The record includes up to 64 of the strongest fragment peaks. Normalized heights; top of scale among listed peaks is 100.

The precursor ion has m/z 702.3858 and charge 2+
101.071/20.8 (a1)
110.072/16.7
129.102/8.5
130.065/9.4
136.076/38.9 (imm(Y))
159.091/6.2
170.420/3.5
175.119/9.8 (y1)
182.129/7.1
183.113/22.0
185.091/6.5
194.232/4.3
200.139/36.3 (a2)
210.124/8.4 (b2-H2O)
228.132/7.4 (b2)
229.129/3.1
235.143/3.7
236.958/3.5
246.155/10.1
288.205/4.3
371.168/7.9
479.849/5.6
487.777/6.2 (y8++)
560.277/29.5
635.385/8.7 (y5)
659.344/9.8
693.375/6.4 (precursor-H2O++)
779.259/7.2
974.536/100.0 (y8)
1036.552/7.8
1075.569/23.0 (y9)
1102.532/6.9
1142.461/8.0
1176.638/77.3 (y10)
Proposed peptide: QVTTPNQAIIYR (90%)
PTMs: none; Formula: C62H102N18O19; Calculated mass: 1402.7569 Da; Mass error: +0.1 ppm; Bond coverage: 5 of 11; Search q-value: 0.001; Precursor neutral mass: 1402.757 Da; Order not fixed by the main ion series: Q1-V2, P5-Q7, A8-Y11

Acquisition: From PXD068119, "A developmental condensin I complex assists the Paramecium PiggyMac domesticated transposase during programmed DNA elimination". The sample was sourced from Paramecium tetraurelia. Proteins were digested with trypsin. The mass spectrometer used for acquisition was timsTOF Pro 2.